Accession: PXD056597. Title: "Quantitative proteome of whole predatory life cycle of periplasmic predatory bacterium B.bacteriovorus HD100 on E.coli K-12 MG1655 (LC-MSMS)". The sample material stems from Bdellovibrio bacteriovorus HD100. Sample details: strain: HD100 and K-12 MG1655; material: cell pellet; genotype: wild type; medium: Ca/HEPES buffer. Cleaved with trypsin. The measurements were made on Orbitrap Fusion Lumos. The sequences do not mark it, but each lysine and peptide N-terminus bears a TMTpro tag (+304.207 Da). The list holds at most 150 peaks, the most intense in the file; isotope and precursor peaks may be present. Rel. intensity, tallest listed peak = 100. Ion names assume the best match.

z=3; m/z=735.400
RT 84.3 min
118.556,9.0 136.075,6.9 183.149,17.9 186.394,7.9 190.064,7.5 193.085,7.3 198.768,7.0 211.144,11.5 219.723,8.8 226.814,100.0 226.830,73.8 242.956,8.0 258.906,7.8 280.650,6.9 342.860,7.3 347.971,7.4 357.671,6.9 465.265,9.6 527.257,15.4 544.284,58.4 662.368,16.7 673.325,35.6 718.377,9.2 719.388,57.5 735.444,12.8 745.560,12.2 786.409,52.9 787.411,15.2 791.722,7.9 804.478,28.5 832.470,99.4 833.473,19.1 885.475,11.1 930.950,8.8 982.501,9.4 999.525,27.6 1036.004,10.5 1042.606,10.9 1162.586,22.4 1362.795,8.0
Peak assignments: 544.284 y5 | 673.325 y6 | 786.409 y7 | 885.475 y8 | 999.525 y9 | 1162.586 y10 | 662.368 b3 | 719.388 b4 | 832.470 b5 | 1042.606 b7 | 527.257 y5-NH3 | 982.501 y9-NH3 | 804.478 a5 | 183.149 int LP-CO | 211.144 int LP | 136.075 imm Y | 787.411 y7 M+1 | 833.473 b5 M+1
Suggested sequence: EIDGLPIYNVIEPGSQR
Estimated probability: 0.99
Mods: only the fixed ones | Monoisotopic mass: 2203.1809 Da | Matched intensity: 60% | Bond coverage: 9 of 16 | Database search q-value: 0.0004 | Taxon: Bdellovibrio bacteriovorus | Neutral mass: 2203.178 Da | Order not fixed by the main ion series: E1-D3, P6-I7, P13-R17